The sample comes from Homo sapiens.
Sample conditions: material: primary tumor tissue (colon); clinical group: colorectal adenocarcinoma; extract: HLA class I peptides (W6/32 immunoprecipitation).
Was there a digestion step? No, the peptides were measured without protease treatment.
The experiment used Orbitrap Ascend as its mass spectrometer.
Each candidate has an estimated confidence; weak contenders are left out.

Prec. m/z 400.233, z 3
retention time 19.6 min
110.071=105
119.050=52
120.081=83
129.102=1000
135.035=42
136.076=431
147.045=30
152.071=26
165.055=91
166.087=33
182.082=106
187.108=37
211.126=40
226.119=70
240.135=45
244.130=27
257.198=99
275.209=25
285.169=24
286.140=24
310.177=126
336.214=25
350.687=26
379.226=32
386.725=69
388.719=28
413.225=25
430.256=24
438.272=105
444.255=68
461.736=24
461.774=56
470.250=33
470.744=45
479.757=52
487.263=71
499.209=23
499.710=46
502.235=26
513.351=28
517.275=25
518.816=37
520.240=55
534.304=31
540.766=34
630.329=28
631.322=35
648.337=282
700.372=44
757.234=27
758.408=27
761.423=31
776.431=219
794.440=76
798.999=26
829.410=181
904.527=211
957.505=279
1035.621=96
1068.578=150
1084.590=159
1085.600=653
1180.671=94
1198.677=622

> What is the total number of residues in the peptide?
Peptide length = 9 residues.

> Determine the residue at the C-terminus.
Y, that is, tyrosine.

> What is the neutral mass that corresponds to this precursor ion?
From (m/z − 1.00728) × 3 we get 1197.677 Da.

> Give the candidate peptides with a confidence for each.
#1 IKKEFDKKY | near certain, 99%

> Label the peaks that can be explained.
{"182.082": "y1", "310.177": "y2", "438.272": "y3", "700.372": "y5", "350.687": "y5^2", "829.410": "y6", "957.505": "y7", "1085.600": "y8", "761.423": "b6", "211.126": "y3-NH3^2", "470.250": "y7-H2O^2", "470.744": "y7-NH3^2", "1068.578": "y8-NH3", "534.304": "y8-H2O^2", "1198.677": "prec", "520.240": "internal-KEFD", "120.081": "F immonium", "136.076": "Y immonium"}